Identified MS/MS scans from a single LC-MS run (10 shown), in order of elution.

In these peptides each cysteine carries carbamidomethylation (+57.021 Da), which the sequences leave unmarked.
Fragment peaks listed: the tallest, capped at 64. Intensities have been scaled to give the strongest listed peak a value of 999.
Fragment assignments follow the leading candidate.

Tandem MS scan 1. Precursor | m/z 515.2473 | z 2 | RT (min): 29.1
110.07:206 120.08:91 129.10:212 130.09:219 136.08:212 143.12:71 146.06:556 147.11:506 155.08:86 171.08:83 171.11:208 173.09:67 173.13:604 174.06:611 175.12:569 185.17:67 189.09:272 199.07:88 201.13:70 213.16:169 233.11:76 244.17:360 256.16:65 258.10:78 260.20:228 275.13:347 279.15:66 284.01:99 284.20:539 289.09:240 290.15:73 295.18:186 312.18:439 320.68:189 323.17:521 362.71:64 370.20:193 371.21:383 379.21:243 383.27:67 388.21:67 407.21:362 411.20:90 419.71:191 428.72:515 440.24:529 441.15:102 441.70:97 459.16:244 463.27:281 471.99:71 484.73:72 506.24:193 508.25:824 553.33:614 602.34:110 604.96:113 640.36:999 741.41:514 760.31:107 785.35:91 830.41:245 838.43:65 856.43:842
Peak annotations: {"175.12": "y1 +R", "312.18": "y2 +H", "440.24": "y3 +Q", "553.33": "y4 +L", "640.36": "y5 +S", "320.68": "y5++", "741.41": "y6 +T", "371.21": "y6++", "856.43": "y7 +D", "428.72": "y7++", "174.06": "b1 +(+42.01)-M", "289.09": "b2 +D", "838.43": "y7-H2O", "419.71": "y7-H2O++", "459.16": "b4-H2O", "146.06": "a1", "506.24": "prec-H2O++", "171.08": "internal TS-H2O", "173.13": "internal SL-CO", "189.09": "internal TS", "201.13": "internal SL", "379.21": "internal LQH", "110.07": "immonium H"}
Match: (+42.01)-MDTSLQHR - 99%
Mods: acetylation on the N-terminus
Explained intensity: 55%
Protein match: BMP/retinoic acid-inducible neural-specific protein 2 (BRINP2, Q9C0B6)
Species: Homo sapiens

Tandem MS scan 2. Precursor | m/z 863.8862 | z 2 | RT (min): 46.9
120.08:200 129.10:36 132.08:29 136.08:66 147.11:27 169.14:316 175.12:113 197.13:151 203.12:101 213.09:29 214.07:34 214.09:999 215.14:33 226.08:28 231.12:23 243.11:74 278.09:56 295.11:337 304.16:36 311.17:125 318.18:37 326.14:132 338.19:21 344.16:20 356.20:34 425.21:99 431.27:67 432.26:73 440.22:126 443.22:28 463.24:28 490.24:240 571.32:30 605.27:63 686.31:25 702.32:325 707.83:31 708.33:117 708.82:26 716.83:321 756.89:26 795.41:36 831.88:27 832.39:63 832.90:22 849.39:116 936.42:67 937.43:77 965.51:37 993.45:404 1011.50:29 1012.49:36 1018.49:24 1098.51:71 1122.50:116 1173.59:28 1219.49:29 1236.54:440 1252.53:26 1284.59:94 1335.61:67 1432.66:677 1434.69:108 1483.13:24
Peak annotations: {"175.12": "y1 +R", "304.16": "y2 +E", "490.24": "y3 +W", "702.32": "y5 +PD", "849.39": "y6 +F", "936.42": "y7 +S", "993.45": "y8 +G", "1236.54": "y10 +NE", "1335.61": "y11 +V", "1432.66": "y12 +P", "716.83": "y12++", "295.11": "b2 +FM(+15.99)", "1122.50": "b10", "707.83": "y12-H2O++", "231.12": "b2-CH4SO", "831.88": "prec-CH4SO++", "169.14": "internal PV-CO", "197.13": "internal PV", "213.09": "internal PD", "311.17": "internal PVN", "440.22": "internal PVNE", "120.08": "immonium F", "937.43": "y7 M+1"}
Match: FM(+15.99)PVNEGSFPDWER - 99%
Mods: oxidation on M2
Explained intensity: 60%
Protein match: BMP/retinoic acid-inducible neural-specific protein 2 (BRINP2, Q9C0B6)
Species: Homo sapiens

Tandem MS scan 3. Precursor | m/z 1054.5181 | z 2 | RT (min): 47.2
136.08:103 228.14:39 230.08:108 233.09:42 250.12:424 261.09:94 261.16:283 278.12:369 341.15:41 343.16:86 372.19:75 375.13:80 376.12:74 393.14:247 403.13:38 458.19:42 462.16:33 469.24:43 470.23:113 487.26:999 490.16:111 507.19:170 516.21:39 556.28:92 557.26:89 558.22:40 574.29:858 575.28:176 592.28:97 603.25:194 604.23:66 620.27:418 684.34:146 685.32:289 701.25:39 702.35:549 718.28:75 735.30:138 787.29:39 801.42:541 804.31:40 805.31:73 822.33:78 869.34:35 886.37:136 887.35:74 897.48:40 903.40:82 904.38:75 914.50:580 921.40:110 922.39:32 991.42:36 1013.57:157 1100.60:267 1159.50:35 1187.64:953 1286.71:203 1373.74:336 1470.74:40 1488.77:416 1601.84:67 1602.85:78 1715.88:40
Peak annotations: {"261.16": "y2 +NK", "487.26": "y4 +PE", "574.29": "y5 +S", "702.35": "y6 +Q", "801.42": "y7 +V", "914.50": "y8 +L", "1013.57": "y9 +V", "1100.60": "y10 +S", "1187.64": "y11 +S", "1286.71": "y12 +V", "1373.74": "y13 +S", "1488.77": "y14 +D", "1601.84": "y15 +L", "278.12": "b2 +NY", "393.14": "b3 +D", "507.19": "b4 +N", "620.27": "b5 +L", "735.30": "b6 +D", "822.33": "b7 +S", "921.40": "b8 +V", "372.19": "y3-H2O", "469.24": "y4-H2O", "470.23": "y4-NH3", "556.28": "y5-H2O", "557.26": "y5-NH3", "684.34": "y6-H2O", "685.32": "y6-NH3", "897.48": "y8-NH3", "261.09": "b2-NH3", "375.13": "b3-H2O", "376.12": "b3-NH3", "490.16": "b4-NH3", "603.25": "b5-NH3", "718.28": "b6-NH3", "805.31": "b7-NH3", "903.40": "b8-H2O", "904.38": "b8-NH3", "250.12": "a2", "592.28": "a5", "228.14": "internal NL", "230.08": "internal DN", "341.15": "internal PEN", "343.16": "internal DNL", "458.19": "internal DNLD", "136.08": "immonium Y", "1602.85": "y15 M+1"}
Match: NYDNLDSVSSVLVQSPENK - 99%
Mods: none
Explained intensity: 91%

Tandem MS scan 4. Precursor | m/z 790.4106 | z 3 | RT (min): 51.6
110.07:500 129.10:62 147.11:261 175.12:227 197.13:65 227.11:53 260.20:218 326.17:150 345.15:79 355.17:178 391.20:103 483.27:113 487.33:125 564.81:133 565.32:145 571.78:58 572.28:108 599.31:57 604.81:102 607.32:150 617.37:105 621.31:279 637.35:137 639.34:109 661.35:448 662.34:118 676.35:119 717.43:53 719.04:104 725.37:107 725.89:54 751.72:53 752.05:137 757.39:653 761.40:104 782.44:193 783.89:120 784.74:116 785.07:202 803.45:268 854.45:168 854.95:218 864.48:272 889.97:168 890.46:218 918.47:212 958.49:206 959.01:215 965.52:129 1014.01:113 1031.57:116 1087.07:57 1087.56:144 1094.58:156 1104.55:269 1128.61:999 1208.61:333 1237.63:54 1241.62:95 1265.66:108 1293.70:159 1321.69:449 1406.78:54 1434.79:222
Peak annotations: {"175.12": "y1 +R", "391.20": "y3 +TD", "617.37": "y5 +LL", "803.45": "y6 +W", "918.47": "y7 +D", "1031.57": "y8 +L", "1128.61": "y9 +P", "564.81": "y9++", "1265.66": "y10 +H", "725.89": "y12++ +GQ", "761.40": "y13++ +A", "854.45": "y15++ +SV", "889.97": "y16++ +A", "958.49": "y17++ +H", "1087.07": "y19++ +EQ", "757.39": "y20+++ +P", "197.13": "b2 +VP", "326.17": "b3 +E", "662.34": "b6 +QHA", "1104.55": "b11", "1241.62": "b12 +H", "621.31": "b12++", "783.89": "b15++ +PLD", "1014.01": "y18-NH3++", "784.74": "prec-NH3+++", "227.11": "internal PE", "110.07": "immonium H", "565.32": "y9++ M+1", "785.07": "prec-NH3+++ M+1", "854.95": "y15++ M+1"}
Match: VPEQHASVAGQHPLDWLLTDR - 99%
Mods: none
Explained intensity: 53%
Protein match: BMP/retinoic acid-inducible neural-specific protein 2 (BRINP2, Q9C0B6)
Species: Homo sapiens

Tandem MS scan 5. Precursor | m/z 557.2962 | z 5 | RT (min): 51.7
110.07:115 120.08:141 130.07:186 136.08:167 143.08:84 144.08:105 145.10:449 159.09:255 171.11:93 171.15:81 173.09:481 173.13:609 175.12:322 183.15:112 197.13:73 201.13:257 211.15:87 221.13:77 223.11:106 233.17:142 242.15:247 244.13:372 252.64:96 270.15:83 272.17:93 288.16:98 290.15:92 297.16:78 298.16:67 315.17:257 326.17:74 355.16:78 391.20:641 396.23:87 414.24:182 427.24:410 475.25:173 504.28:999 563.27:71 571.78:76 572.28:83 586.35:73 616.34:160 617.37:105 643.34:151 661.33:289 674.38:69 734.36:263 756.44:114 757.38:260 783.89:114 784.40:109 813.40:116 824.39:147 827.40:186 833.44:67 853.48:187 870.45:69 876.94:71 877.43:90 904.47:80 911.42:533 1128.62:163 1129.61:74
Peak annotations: {"175.12": "y1 +R", "290.15": "y2 +D", "391.20": "y3 +T", "504.28": "y4 +L", "252.64": "y4++", "617.37": "y5 +L", "1128.62": "y9", "757.38": "y20+++", "173.09": "b2 +TA", "244.13": "b3 +A", "315.17": "b4 +A", "414.24": "b5 +V", "297.16": "b4-H2O", "396.23": "b5-H2O", "145.10": "a2", "143.08": "internal AA", "171.11": "internal AV", "183.15": "internal PL-CO", "197.13": "internal VP", "211.15": "internal PL", "242.15": "internal AAV", "326.17": "internal VPE", "355.16": "internal PEQ", "563.27": "internal PEQHA", "110.07": "immonium H", "159.09": "immonium W"}
Match: TAAAVVPEQHASVAGQHPLDWLLTDR - 90%
Mods: none
Explained intensity: 50%
Protein match: BMP/retinoic acid-inducible neural-specific protein 2 (BRINP2, Q9C0B6)
Species: Homo sapiens

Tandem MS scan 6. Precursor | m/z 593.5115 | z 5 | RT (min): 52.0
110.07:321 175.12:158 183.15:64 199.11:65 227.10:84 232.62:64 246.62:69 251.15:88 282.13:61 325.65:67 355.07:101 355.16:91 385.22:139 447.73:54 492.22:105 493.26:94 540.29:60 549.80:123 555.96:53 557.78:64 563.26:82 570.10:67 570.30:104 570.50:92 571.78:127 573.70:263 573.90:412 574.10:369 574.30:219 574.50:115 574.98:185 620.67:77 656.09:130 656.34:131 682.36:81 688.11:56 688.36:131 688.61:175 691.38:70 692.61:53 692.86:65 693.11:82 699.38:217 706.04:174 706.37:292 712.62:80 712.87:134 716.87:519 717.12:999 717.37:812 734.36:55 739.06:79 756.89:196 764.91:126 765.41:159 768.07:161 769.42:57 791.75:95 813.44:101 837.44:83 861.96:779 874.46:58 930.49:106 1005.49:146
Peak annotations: {"175.12": "y1 +R", "769.42": "y6", "385.22": "y6++", "493.26": "y8++ +TD", "549.80": "y9++ +L", "699.38": "y11++ +WL", "756.89": "y12++ +D", "813.44": "y13++ +L", "861.96": "y14++ +P", "574.98": "y14+++", "930.49": "y15++ +H", "620.67": "y15+++", "682.36": "y17+++ +GQ", "706.04": "y18+++ +A", "739.06": "y19+++ +V", "768.07": "y20+++ +S", "791.75": "y21+++ +A", "837.44": "y22+++ +H", "573.70": "y25^5 +PEQ", "717.37": "b14-H2O++", "355.16": "internal PEQ", "492.22": "internal PEQH", "563.26": "internal PEQHA", "110.07": "immonium H", "573.90": "y25^5 M+1", "574.10": "y25^5 M+2", "574.30": "y25^5 M+3", "706.37": "y18+++ M+1"}
Match: VPEQHASVAGQHPLDWLLTDRGPFHR - 99%
Mods: none
Explained intensity: 56%
Protein match: BMP/retinoic acid-inducible neural-specific protein 2 (BRINP2, Q9C0B6)
Species: Homo sapiens

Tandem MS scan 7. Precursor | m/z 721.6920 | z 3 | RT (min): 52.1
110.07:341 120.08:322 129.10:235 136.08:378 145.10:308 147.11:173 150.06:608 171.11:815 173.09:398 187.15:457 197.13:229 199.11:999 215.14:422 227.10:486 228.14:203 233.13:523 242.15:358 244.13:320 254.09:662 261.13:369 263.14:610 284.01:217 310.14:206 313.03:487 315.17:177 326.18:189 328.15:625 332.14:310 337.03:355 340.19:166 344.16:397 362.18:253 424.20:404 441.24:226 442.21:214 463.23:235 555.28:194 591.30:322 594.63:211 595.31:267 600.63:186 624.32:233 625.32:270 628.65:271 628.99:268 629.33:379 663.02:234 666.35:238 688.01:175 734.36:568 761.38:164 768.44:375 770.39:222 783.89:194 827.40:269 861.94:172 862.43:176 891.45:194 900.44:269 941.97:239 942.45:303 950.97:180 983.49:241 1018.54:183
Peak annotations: {"150.06": "y1 +M", "263.14": "y2 +I", "688.01": "y17+++", "199.11": "b2 +TP", "328.15": "b3 +E", "441.24": "b4 +L", "555.28": "b5 +N", "900.44": "b15++", "950.97": "b16++ +T", "310.14": "b3-H2O", "761.38": "b13-H2O++", "941.97": "b16-H2O++", "942.45": "b16-NH3++", "171.11": "a2", "340.19": "internal PEL", "344.16": "internal TPY-H2O", "362.18": "internal TPY", "463.23": "internal TPYT", "110.07": "immonium H", "120.08": "immonium F", "136.08": "immonium Y"}
Match: TPELNLDQFHDKTPYTIM - 90%
Mods: none
Explained intensity: 37%
Protein match: Calnexin (CANX, P27824)
Species: Homo sapiens

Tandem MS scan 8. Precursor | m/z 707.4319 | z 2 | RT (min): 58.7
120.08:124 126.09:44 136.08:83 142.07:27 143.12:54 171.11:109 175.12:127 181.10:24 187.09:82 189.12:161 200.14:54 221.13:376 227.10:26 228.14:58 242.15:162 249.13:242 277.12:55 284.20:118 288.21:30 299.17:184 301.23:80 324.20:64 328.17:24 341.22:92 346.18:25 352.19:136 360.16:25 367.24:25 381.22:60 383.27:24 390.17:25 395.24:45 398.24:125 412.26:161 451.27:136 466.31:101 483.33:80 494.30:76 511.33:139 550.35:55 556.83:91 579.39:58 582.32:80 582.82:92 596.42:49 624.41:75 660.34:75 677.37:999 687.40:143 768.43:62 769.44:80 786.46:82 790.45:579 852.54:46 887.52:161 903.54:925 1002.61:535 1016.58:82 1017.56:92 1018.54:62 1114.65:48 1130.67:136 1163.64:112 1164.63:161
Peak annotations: {"175.12": "y1 +R", "288.21": "y2 +L", "451.27": "y3 +Y", "677.37": "y5 +PE", "790.45": "y6 +L", "903.54": "y7 +L", "1002.61": "y8 +V", "1130.67": "y9 +Q", "171.11": "b2 +LG", "284.20": "b3 +L", "412.26": "b4 +Q", "511.33": "b5 +V", "624.41": "b6 +L", "660.34": "y5-NH3", "556.83": "y9-H2O++", "395.24": "b4-NH3", "494.30": "b5-NH3", "143.12": "a2", "483.33": "a5", "596.42": "a6", "200.14": "internal QV-CO", "227.10": "internal PE", "228.14": "internal QV", "242.15": "internal LQ", "299.17": "internal GLQ", "341.22": "internal LQV", "390.17": "internal PEY", "398.24": "internal GLQV", "136.08": "immonium Y"}
Match: LGLQVLLPEYLR - 99%
Mods: none
Explained intensity: 63%
Protein match: BMP/retinoic acid-inducible neural-specific protein 2 (BRINP2, Q9C0B6)
Species: Homo sapiens

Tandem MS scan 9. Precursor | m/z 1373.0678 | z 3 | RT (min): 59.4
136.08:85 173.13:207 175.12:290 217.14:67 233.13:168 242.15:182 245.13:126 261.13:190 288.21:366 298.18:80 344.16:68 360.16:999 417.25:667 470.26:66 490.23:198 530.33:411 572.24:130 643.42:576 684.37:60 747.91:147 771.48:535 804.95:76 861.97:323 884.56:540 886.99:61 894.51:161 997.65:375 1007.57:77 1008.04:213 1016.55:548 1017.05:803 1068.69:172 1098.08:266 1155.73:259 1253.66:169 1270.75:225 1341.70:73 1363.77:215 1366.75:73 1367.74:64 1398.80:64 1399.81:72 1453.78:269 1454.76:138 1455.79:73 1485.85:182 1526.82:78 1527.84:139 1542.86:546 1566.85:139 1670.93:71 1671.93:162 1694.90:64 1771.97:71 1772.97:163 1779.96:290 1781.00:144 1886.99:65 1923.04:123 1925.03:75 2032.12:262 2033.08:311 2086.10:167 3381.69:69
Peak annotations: {"175.12": "y1 +R", "288.21": "y2 +L", "417.25": "y3 +E", "530.33": "y4 +I", "643.42": "y5 +L", "771.48": "y6 +Q", "884.56": "y7 +L", "997.65": "y8 +L", "1068.69": "y9 +A", "1155.73": "y10 +S", "1270.75": "y11 +D", "1398.80": "y12 +Q", "1485.85": "y13 +S", "1542.86": "y14 +G", "1670.93": "y15 +Q", "1771.97": "y16 +T", "1016.55": "y18++ +PY", "1098.08": "y19++ +Y", "298.18": "b3 +SLP", "1453.78": "b13", "1923.04": "b17", "2086.10": "b18 +Y", "1008.04": "y18-NH3++", "173.13": "a2", "217.14": "internal PF-CO", "233.13": "internal YP-CO", "242.15": "internal LQ", "245.13": "internal PF", "261.13": "internal YP", "360.16": "internal PFD", "470.26": "internal LQLD", "490.23": "internal PYTQ", "572.24": "internal PFDPD", "136.08": "immonium Y", "1017.05": "y18++ M+1"}
Match: SLPFDPDAIRDLILQLDYPYTQGSQDSALLQLIELR - 99%
Mods: none
Explained intensity: 73%
Protein match: BMP/retinoic acid-inducible neural-specific protein 2 (BRINP2, Q9C0B6)
Species: Homo sapiens

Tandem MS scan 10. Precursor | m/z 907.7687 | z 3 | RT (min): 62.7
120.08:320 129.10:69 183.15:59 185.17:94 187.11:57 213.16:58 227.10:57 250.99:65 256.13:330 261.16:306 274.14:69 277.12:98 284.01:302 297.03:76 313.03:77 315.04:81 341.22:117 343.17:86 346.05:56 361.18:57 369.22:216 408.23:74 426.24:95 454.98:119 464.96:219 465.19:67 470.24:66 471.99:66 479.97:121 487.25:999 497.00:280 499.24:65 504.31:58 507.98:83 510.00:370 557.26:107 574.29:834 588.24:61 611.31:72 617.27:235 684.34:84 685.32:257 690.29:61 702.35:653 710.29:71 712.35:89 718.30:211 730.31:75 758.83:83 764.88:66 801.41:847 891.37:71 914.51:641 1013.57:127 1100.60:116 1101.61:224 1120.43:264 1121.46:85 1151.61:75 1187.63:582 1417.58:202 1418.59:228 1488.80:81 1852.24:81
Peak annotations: {"261.16": "y2 +NK", "487.25": "y4 +PE", "574.29": "y5 +S", "702.35": "y6 +Q", "801.41": "y7 +V", "914.51": "y8 +L", "1013.57": "y9 +V", "1100.60": "y10 +S", "1187.63": "y11 +S", "891.37": "b8", "1120.43": "b10 +DN", "129.10": "y1-H2O", "557.26": "y5-NH3", "684.34": "y6-H2O", "685.32": "y6-NH3", "343.17": "y6-NH3++", "710.29": "b7-H2O", "1417.58": "b13-H2O", "185.17": "internal VL-CO", "187.11": "internal SV", "213.16": "internal VL", "227.10": "internal PE", "256.13": "internal SVS-H2O", "274.14": "internal SVS", "341.22": "internal LVQ", "1418.59": "b13-H2O M+1"}
Match: (+42.01)-GPLGCSNYDNLDSVSSVLVQSPENK - 90%
Mods: acetylation on the N-terminus
Explained intensity: 61%

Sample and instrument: Material from Homo sapiens was analysed. Fragmentation mode: HCD.